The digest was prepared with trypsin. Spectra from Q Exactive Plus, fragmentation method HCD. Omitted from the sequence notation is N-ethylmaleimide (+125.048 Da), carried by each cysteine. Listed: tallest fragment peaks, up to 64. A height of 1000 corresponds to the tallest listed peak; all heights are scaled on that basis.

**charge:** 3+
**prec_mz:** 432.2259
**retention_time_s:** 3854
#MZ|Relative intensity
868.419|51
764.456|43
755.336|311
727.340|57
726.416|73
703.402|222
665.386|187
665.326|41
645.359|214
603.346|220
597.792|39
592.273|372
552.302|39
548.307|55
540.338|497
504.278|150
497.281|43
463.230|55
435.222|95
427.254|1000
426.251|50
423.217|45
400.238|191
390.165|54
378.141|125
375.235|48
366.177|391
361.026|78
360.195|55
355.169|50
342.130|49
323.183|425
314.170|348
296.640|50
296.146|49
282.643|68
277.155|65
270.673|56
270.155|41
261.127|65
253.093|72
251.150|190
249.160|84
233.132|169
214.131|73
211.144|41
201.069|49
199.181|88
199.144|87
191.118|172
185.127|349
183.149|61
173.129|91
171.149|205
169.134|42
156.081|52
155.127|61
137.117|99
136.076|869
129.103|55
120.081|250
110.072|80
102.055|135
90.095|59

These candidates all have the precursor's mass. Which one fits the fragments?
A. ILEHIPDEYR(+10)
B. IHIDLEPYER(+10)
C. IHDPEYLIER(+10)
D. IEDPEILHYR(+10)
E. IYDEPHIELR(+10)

Answer: C, IHDPEYLIER(+10). Compare the matched b and y ions: 2 for A, 3 for B, 14 for C, 1 for D and 8 for E.

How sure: 90%
Marked peaks: immonium E at 102.055; immonium H at 110.072; immonium Y at 136.076; y1 at 185.127; y3(2+) at 214.131; int. YL-CO at 249.160; b2 at 251.150; int. HD at 253.093; y4(2+) at 270.673; int. YL at 277.155; b5(2+) at 296.640; y2 at 314.170; int. DPE at 342.130; b3 at 366.177; int. PEY at 390.165; y3 at 427.254; b4 at 463.230; y4 at 540.338; b5 at 592.273; y5 at 703.402; a6 at 727.340; b6 at 755.336; b7 at 868.419